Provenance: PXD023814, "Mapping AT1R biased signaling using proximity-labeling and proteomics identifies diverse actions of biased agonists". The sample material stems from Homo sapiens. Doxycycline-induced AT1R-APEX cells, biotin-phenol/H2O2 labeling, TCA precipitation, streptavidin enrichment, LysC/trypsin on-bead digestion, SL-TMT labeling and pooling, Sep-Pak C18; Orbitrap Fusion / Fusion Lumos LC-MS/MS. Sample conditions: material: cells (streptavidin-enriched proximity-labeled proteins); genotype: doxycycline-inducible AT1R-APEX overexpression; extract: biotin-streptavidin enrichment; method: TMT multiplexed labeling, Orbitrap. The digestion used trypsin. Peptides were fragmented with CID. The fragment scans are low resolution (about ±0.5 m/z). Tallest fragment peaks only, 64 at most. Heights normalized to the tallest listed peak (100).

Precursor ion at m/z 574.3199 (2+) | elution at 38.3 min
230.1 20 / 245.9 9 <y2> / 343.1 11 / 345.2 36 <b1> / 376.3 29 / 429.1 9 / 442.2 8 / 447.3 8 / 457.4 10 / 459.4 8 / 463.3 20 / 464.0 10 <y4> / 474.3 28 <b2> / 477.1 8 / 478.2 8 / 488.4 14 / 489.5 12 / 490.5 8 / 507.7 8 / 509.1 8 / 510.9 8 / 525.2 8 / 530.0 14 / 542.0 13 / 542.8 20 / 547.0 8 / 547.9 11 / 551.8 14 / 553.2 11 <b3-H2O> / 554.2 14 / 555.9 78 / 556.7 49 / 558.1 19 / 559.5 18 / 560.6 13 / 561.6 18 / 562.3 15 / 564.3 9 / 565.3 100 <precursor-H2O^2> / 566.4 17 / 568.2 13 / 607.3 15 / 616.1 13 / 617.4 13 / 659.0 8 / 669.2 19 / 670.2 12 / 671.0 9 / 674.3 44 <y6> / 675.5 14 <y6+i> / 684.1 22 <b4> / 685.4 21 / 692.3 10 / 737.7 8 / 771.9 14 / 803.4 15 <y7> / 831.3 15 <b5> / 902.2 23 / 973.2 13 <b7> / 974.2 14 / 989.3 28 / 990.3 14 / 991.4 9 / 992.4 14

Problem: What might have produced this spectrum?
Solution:
1. [TMT6plex]-DEPLFAAR, secure

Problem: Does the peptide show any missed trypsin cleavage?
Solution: The peptide contains none.

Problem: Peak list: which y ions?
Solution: y2, y4, y6 and y7.